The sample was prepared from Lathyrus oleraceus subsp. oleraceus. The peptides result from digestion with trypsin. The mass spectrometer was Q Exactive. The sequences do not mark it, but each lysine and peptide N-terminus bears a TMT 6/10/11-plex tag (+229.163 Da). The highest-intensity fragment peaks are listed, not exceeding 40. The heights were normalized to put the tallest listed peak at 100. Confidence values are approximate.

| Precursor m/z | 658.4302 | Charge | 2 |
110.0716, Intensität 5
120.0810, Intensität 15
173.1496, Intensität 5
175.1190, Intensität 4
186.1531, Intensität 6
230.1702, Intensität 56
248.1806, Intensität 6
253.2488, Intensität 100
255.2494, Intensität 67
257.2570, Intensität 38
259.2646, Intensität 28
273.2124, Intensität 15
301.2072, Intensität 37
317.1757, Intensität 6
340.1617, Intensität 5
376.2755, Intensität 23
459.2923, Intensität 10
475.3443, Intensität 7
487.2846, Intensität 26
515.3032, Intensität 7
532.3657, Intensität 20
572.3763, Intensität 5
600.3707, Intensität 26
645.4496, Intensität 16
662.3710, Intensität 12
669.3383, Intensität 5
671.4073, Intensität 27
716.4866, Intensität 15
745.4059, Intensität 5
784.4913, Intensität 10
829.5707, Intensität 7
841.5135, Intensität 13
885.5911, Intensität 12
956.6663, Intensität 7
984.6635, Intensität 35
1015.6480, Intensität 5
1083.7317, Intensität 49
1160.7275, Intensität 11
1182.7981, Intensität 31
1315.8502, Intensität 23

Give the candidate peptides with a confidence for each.
AWLALGVK
Posterior probability: 0.99

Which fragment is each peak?
376.28 [y1], 475.34 [y2], 532.37 [y3], 645.45 [y4], 716.49 [y5], 829.57 [y6], 1015.65 [y7], 301.21 [b1], 487.28 [b2], 600.37 [b3], 671.41 [b4], 784.49 [b5], 841.51 [b6], 273.21 [a1], 459.29 [a2], 572.38 [a3], 1315.85 [precursor], 230.17 [whole tag]

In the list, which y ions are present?
y1, y2, y3, y4, y5, y6 and y7.

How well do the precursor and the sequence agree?
m/z calculated: 658.4287. Resulting error: +2.2 ppm.

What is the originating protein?
ERBB-3 BINDING PROTEIN 1 (KIW84_056729, A0A9D4X406, Pisum sativum), residues 350 to 357.